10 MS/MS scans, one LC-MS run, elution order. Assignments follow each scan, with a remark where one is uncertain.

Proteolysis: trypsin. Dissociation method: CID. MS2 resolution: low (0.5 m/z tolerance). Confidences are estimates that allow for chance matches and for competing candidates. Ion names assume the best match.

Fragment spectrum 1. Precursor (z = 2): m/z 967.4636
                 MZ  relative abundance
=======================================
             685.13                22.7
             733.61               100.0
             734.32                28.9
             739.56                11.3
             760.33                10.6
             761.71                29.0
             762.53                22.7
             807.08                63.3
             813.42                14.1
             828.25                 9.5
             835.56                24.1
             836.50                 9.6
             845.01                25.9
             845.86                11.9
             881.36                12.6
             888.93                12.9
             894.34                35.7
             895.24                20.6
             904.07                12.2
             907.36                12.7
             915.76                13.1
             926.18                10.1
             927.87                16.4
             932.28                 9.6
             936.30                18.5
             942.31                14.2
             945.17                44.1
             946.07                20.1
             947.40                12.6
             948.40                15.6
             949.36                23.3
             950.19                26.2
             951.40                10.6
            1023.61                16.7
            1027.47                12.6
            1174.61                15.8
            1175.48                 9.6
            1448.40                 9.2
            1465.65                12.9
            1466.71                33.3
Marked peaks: 1465.65 -> y14 | 733.61 -> y14++ | 807.08 -> y15++ | 947.40 -> b7-H2O | 685.13 -> y13++ or b5-H2O
Rank 1: (cam)-TYFPHFDVSHGSAQVKG
Match probability: 0.40
Not ruled out: anything else - 0.60

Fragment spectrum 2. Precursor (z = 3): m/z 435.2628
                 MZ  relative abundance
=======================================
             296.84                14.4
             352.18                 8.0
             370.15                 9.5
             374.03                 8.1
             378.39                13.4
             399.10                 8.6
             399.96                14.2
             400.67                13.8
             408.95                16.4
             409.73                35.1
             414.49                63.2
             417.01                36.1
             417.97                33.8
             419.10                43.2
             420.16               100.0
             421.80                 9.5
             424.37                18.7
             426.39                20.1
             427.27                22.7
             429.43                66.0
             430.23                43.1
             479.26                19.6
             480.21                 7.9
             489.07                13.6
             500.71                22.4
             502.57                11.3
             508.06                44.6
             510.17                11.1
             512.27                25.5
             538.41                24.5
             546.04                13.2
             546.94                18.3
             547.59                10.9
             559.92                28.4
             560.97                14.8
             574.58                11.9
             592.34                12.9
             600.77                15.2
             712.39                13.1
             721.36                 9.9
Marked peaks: 479.26 -> y4 | 592.34 -> y5 | 296.84 -> y5++ | 721.36 -> y6 | 559.92 -> y10++ | 399.10 -> b3 | 512.27 -> b4 | 712.39 -> b6 | 429.43 -> precursor-H2O+++ | 480.21 -> y4 isotope
Rank 1: (cam)-KVNLAELFKGK
Match probability: 0.65
Not ruled out: K(cam)VNLAELFKGK - 0.25
Same sequence; the site is what is uncertain.

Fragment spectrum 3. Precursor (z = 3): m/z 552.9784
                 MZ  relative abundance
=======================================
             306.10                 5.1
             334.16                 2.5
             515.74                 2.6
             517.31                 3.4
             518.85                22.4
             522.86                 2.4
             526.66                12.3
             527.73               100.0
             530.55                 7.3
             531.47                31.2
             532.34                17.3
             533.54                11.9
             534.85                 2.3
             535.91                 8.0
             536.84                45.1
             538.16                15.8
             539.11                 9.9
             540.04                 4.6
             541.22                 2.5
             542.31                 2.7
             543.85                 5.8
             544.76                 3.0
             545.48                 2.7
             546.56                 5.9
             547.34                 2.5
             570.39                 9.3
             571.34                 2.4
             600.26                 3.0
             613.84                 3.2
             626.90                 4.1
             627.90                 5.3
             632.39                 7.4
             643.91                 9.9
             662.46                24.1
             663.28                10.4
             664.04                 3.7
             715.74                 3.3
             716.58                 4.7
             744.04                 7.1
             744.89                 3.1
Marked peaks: 600.26 -> y5 | 570.39 -> y10++ | 626.90 -> y11++ | 662.46 -> y12++ | 744.04 -> y13++ | 334.16 -> b2 | 306.10 -> a2
Rank 1: (cam)-IYALPDDLVEVKPK
Match probability: 0.40
Not ruled out: anything else - 0.60

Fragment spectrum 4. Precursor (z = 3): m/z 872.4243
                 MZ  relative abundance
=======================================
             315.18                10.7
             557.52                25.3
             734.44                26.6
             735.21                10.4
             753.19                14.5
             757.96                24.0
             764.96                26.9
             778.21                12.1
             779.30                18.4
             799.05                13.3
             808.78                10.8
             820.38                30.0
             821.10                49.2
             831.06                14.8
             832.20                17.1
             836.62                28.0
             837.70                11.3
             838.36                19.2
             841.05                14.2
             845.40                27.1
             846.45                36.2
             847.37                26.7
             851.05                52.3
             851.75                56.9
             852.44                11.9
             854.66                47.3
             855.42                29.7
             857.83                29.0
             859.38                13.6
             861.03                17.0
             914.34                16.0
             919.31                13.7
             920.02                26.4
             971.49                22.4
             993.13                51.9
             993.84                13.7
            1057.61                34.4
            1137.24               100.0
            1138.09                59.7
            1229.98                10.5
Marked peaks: 557.52 -> y10++ | 734.44 -> y13++ | 799.05 -> y14++ | 919.31 -> y16++ | 993.13 -> y17++ | 1137.24 -> y19++ | 1229.98 -> y20++ | 820.38 -> y20+++ | 778.21 -> b5 | 315.18 -> a2
Rank 1: (cam)-VWC(cam)QFLQEGC(cam)HPLVTSAVDRR
Match probability: 0.35
Not ruled out: anything else - 0.65

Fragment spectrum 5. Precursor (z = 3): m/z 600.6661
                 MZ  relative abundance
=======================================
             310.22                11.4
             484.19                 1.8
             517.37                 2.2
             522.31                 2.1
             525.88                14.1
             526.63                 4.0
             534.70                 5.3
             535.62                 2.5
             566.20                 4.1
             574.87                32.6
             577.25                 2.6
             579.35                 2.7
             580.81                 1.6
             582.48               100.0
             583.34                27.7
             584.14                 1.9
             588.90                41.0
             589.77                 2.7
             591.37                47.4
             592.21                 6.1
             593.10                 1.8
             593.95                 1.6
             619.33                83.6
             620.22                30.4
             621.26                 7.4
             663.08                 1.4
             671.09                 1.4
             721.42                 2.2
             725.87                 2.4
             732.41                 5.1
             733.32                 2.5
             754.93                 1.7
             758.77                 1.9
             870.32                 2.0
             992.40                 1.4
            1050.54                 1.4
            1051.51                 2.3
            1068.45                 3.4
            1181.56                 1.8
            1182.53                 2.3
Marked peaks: 522.31 -> y4 | 619.33 -> y5 | 310.22 -> y5++ | 732.41 -> y6 | 1068.45 -> b9 | 534.70 -> b9++ | 1181.56 -> b10 | 591.37 -> b10++ | 721.42 -> b12++ | 1051.51 -> b9-NH3 | 525.88 -> b9-H2O++ | 582.48 -> b10-H2O++ | 620.22 -> y5 isotope | 733.32 -> y6 isotope
Rank 1: (cam)-IHLISMQSTIPYALR
Match probability: 0.50
Not ruled out: IH(cam)LISMQSTIPYALR - 0.15; anything else - 0.35
Same sequence; the site is what is uncertain.

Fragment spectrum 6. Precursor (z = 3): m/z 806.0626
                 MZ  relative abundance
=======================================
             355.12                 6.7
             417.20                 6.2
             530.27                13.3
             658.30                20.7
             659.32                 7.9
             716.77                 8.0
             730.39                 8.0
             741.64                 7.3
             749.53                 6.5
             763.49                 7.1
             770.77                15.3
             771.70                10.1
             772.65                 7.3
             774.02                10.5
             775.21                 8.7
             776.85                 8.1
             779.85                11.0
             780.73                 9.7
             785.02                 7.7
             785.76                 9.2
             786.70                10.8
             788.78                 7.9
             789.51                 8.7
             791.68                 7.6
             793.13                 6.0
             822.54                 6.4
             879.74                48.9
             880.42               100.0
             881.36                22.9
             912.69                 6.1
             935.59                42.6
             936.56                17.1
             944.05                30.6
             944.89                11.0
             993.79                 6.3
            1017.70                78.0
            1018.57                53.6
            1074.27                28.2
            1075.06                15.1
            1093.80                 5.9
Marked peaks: 730.39 -> y14++ | 774.02 -> y15++ | 879.74 -> y17++ | 944.05 -> y18++ | 1017.70 -> y19++ | 1074.27 -> y20++ | 716.77 -> y20+++ | 749.53 -> y21+++ | 530.27 -> b5 | 658.30 -> b6 | 822.54 -> y16-H2O++ | 659.32 -> b6 isotope
Rank 1: LGVLFQPDSFVHGN(deam)SGAGNNWAK
Match probability: 0.25
Not ruled out: LGVLFQPDSFVHGNSGAGN(deam)NWAK - 0.25; LGVLFQPDSFVHGNSGAGNN(deam)WAK - 0.25; anything else - 0.25
Same sequence; the site is what is uncertain.

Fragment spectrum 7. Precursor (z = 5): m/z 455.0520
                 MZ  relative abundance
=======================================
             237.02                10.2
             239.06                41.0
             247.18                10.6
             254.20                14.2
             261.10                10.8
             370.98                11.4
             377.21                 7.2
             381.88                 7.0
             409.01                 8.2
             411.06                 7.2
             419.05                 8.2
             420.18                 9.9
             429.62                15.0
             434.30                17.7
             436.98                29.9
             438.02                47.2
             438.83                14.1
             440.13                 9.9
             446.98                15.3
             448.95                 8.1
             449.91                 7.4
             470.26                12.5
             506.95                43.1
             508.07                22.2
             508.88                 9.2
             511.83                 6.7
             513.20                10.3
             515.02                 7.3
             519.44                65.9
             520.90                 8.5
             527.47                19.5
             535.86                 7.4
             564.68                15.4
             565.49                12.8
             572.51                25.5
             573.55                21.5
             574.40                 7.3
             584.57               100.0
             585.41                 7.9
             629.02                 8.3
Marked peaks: 506.95 -> y9++ | 572.51 -> y10++ | 629.02 -> y11++ | 511.83 -> y13+++ | 584.57 -> y15+++ | 237.02 -> b2 | 261.10 -> b5++
Rank 1: VHNVAFAFELMLDGGLKK(cam)PK
Match probability: 0.10
Not ruled out: VHNVAFAFELMLD(cam)GGLKKPK - 0.10; VHNVAFAFELMLDGGLK(cam)KPK - 0.05; VHNVAFAFELM(cam)LDGGLKKPK - 0.05; anything else - 0.70
Same sequence; the site is what is uncertain.

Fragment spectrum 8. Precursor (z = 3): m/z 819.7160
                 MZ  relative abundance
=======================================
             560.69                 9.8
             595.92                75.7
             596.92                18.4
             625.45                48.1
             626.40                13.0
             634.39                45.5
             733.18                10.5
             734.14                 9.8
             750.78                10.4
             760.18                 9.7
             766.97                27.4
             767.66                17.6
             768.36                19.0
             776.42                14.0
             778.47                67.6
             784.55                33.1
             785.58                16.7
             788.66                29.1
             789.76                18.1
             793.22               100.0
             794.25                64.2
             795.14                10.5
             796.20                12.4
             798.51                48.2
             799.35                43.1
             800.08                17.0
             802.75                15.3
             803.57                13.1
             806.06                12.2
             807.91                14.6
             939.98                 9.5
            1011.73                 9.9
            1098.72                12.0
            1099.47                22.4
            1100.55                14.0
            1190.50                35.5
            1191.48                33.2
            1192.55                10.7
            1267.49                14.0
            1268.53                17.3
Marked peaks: nothing assigned
Rank 1: unidentified

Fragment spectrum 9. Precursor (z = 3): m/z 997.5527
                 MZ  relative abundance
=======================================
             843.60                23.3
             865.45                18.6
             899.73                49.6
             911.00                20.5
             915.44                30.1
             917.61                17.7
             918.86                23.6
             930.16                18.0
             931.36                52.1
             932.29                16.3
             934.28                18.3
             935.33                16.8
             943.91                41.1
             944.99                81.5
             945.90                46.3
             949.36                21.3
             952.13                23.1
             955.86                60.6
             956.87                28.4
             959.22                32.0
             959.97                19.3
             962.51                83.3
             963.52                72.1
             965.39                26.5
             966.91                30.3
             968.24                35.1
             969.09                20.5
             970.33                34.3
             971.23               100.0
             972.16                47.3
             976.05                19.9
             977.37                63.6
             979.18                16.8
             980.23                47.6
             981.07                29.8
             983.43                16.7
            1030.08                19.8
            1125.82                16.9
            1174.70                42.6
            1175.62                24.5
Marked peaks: 931.36 -> y9 | 865.45 -> y16++ | 934.28 -> y17++ | 962.51 -> y18++ | 1174.70 -> y22++ | 1030.08 -> b19++ | 932.29 -> y9 isotope
Rank 1: LLGNMIVIVLGHHLGKDFTPAAQAAFQK selected as M+1
Match probability: 0.30
Not ruled out: anything else - 0.70

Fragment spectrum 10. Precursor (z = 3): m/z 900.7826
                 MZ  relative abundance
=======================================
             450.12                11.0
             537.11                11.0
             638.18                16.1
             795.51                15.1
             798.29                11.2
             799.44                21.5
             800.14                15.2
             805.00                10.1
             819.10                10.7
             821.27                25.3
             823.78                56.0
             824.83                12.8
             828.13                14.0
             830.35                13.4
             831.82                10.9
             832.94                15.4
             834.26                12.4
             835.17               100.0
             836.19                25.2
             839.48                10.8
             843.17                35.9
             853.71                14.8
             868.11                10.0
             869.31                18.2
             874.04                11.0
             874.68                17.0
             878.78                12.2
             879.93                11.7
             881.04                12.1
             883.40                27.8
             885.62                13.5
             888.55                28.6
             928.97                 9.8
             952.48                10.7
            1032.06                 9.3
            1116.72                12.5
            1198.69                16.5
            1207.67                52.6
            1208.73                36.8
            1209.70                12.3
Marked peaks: 450.12 -> y4 | 537.11 -> y5 | 638.18 -> y6 | 888.55 -> y16++ | 1207.67 -> y24++ | 1116.72 -> b23-H2O++
Rank 1: SVVPGGGAVEAALSIYLENYATSMGSR selected as M+1
Match probability: 0.35
Not ruled out: SVVPGGGAVEAALSIYLEN(deam)YATSMGSR - 0.15; anything else - 0.50
The extra dalton could be deamidation or an isotope peak.